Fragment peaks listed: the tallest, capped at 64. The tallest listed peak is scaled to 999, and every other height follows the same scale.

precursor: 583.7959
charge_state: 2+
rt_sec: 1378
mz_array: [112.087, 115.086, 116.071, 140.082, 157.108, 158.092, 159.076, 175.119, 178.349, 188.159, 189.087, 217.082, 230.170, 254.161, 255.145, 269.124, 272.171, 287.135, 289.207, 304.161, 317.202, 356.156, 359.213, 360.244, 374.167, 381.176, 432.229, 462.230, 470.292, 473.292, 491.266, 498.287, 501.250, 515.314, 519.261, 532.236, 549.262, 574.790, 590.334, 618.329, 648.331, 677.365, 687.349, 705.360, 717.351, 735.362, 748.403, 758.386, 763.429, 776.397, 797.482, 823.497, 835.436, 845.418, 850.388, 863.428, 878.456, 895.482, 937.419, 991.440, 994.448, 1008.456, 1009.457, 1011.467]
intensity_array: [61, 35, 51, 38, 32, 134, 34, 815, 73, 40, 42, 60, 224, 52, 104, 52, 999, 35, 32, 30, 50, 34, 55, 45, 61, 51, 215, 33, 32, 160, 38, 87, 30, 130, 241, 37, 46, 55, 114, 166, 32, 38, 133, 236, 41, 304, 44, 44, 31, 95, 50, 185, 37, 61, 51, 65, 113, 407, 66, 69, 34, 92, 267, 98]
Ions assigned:
175.119	y1 +R
304.161	y2 +E
462.230	y4 +AS
549.262	y5 +S
648.331	y6 +V
735.362	y7 +S
850.388	y8 +D
317.202	b1 +(tmt)-S
432.229	b2 +D
519.261	b3 +S
618.329	b4 +V
705.360	b5 +S
776.397	b6 +A
863.428	b7 +S
157.108	y1-H2O
158.092	y1-NH3
287.135	y2-NH3
374.167	y3-NH3
532.236	y5-NH3
717.351	y7-H2O
501.250	b3-H2O
687.349	b5-H2O
758.386	b6-H2O
845.418	b7-H2O
289.207	a1
491.266	a3
590.334	a4
677.365	a5
748.403	a6
835.436	a7
574.790	precursor-H2O^2
159.076	SA internal
189.087	SE-CO internal
217.082	SE internal
112.087	imm R-NH3
230.170	tag ion
Best hit: (tmt)-SDSVSASER 99%
Mass error: -0.5 ppm | Bond coverage: 8 of 8 | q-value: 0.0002 | Source protein: 17S U2 SnRNP complex component HTATSF1 (HTATSF1, O43719) | Protein positions: 385-393 | Protein's organism: Homo sapiens

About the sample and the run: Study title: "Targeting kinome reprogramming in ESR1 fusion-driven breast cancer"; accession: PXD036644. Species listed for the study: Homo sapiens and Mus musculus. Protein cleavage by trypsin. Instrument used: LTQ Orbitrap. Fragmentation used: HCD.